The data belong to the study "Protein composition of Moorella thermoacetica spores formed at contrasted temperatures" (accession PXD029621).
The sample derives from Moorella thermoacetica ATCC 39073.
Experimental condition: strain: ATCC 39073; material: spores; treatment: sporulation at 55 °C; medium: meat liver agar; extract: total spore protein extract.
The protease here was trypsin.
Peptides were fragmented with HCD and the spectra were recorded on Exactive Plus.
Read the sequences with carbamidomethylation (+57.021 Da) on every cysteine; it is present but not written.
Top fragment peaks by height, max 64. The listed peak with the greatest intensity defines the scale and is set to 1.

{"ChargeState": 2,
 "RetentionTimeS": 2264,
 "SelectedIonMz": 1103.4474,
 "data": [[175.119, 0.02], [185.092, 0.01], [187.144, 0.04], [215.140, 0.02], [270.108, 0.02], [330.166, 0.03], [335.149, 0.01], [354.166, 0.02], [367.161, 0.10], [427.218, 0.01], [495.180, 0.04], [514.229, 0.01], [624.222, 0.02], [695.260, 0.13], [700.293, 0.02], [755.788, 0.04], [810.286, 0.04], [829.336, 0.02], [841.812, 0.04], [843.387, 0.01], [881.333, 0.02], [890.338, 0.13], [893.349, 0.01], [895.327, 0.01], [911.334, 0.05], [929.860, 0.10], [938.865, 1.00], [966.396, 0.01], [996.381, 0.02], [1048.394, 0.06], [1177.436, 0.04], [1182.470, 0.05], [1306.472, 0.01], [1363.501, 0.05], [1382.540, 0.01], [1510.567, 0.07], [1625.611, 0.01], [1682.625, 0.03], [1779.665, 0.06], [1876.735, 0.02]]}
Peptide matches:
#1 TLDPPGDFGEEHTDAECCR: secure
Calculated mass: 2204.8739 Da
Error: +2.9 ppm
Share of listed intensity explained: 93%
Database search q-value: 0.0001
Precursor neutral mass: 2204.880 Da
Order taken from the database: T1-L2, G6-D7
Matched peaks: 938.865 y16^2, 695.260 y5, 890.338 y15^2, 367.161 DPPG internal, 929.860 y16-H2O^2, 1510.567 y12, 1048.394 y8, 1779.665 y15, 1363.501 y11, 911.334 y7, 841.812 y14^2, 187.144 a2, 810.286 y6, 1177.436 y9, 495.180 y3, 755.788 y12^2, 330.166 b3, 1682.625 y14, 175.119 y1, 215.140 b2, 270.108 PGD internal, 1876.735 y16, 881.333 y15-H2O^2, 624.222 y4, 996.381 y17^2, 843.387 b8, 427.218 b4, 1306.472 y10, 335.149 y2, 514.229 PPGDF internal